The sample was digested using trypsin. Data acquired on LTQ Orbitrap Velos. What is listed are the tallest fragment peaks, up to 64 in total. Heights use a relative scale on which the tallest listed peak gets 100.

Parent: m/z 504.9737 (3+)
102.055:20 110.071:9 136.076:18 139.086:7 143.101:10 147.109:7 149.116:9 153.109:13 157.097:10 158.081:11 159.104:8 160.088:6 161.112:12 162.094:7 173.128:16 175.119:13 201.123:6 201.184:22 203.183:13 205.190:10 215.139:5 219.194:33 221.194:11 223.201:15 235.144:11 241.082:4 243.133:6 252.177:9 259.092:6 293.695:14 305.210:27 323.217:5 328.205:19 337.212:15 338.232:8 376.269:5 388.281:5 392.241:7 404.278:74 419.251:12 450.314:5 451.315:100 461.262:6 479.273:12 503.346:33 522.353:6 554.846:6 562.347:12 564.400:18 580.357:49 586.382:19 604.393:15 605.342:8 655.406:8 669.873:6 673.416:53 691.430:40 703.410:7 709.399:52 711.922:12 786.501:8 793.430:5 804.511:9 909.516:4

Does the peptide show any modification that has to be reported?
Yes, the following: an iTRAQ 8-plex tag on the N-terminus, deamidation on Q7 and an iTRAQ 8-plex tag on K8.

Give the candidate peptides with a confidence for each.
1. [iTRAQ8plex]-VVTSIEQ[Deamidated]K[iTRAQ8plex] (confident)

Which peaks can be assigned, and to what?
102.055 immonium E, 173.128 int(VT-CO), 201.123 int(VT), 215.139 int(IE-CO), 241.082 int(EQ[Deamidated]-H2O), 243.133 int(IE), 259.092 int(EQ[Deamidated]), 305.210 whole tag, 404.278 b1, 451.315 y1, 503.346 b2, 562.347 y2-H2O, 580.357 y2, 586.382 b3-H2O, 604.393 b3, 673.416 b4-H2O, 691.430 b4, 709.399 y3, 786.501 b5-H2O, 804.511 b5, 909.516 y5

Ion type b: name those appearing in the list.
b1, b2, b3, b4 and b5.

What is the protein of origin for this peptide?
14-3-3 domain-containing protein (PTTT1_LOCUS22223, A0A8J9X2B9), residues 61 to 68.

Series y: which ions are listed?
y1, y2, y3 and y5.

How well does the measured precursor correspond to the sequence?
m/z (calc) = 504.9746; error = -1.8 ppm.